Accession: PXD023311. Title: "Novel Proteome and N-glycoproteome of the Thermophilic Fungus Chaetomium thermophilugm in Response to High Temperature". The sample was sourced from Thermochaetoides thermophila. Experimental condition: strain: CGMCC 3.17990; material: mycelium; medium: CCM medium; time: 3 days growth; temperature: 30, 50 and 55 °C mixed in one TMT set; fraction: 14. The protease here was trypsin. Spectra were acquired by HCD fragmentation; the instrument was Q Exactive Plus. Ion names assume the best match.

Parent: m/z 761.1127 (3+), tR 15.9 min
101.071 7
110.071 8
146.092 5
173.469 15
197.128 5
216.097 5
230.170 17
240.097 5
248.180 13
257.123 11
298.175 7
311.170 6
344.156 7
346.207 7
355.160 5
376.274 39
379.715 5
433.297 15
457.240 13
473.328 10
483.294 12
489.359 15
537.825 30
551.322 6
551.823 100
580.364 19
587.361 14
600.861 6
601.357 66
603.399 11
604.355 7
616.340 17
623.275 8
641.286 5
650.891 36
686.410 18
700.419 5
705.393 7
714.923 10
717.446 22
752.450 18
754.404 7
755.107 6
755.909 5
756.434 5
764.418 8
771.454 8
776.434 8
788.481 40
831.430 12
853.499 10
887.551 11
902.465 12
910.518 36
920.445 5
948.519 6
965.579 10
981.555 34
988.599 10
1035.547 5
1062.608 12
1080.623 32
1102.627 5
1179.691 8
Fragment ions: 376.274: y1 +K(tmt) | 433.297: y2 +G | 580.364: y3 +F | 752.450: y5 +TA | 853.499: y6 +T | 910.518: y7 +G | 981.555: y8 +A | 1080.623: y9 +V | 1179.691: y10 +V | 965.579: b5 | 483.294: b5 2+ | 551.823: b6 2+ +H | 601.357: b7 2+ +V | 650.891: b8 2+ +V | 686.410: b9 2+ +A | 714.923: b10 2+ +G | 1062.608: y9-H2O | 756.434: b11-H2O 2+ | 755.107: precursor-H2O 3+ | 110.071: Imm-H | 230.170: intact tag
Candidate peptides:
1) (tmt)-K(tmt)GGYTHVVAGTTAFGK(tmt) (confidence 99%)
Mods: a TMT 6/10/11-plex tag on the N-terminus, a TMT 6/10/11-plex tag on K1 and a TMT 6/10/11-plex tag on K16
Calculated monoisotopic mass: 2280.3199 Da
Matched intensity: 55%
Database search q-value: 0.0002
From protein: Probable electron transfer flavoprotein subunit alpha (CTHT_0034170, G0S648)
Protein's organism: Chaetomium thermophilum
Precursor neutral mass: 2280.316 Da